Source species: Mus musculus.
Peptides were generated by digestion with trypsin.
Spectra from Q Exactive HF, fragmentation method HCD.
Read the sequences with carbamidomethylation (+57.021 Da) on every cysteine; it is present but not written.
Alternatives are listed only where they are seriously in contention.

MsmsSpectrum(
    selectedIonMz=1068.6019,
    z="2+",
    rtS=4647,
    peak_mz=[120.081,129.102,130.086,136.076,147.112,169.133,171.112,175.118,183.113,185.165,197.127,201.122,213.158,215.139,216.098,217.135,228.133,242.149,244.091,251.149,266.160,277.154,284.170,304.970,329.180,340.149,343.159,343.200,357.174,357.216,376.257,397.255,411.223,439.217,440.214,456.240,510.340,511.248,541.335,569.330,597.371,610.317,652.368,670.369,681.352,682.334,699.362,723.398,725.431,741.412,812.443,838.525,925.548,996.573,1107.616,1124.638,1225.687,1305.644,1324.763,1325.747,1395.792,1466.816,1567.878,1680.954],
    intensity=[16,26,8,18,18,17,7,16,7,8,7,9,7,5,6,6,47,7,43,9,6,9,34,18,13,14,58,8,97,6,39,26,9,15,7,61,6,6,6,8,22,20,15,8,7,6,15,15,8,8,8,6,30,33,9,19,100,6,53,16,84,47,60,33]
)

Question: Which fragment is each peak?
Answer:
y1 +K 147.112
y2 +H 284.170
y3 +I 397.255
y4 +I 510.340
y5 +S 597.371
y6 +Q 725.431
y7 +L 838.525
y8 +S 925.548
y9 +A 996.573
y10 +Q 1124.638
y11 +T 1225.687
y12 +V 1324.763
y13 +A 1395.792
y14 +A 1466.816
y15 +T 1567.878
y16 +L 1680.954
b2 +IN 228.133
b3 +E 357.174
b4 +V 456.240
b5 +L 569.330
b6 +T 670.369
b7 +A 741.412
b8 +A 812.443
y1-H2O 129.102
y1-NH3 130.086
y2-H2O 266.160
y10-NH3 1107.616
b3-NH3 340.149
b4-NH3 439.217
b6-H2O 652.368
b7-H2O 723.398
a3 329.180
a5 541.335
internal AV 171.112
internal VT-H2O 183.113
internal VL-CO 185.165
internal LT-H2O 197.127
internal VT 201.122
internal VL 213.158
internal LT 215.139
internal QS 216.098
internal LQ 242.149
internal NE 244.091
internal IH 251.149
internal NEV 343.159

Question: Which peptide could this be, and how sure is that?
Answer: INEVLTAAVTQASLQSIIHK, 99%

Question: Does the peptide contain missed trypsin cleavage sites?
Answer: None present.

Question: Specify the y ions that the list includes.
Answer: y1, y2, y3, y4, y5, y6, y7, y8, y9, y10, y11, y12, y13, y14, y15 and y16.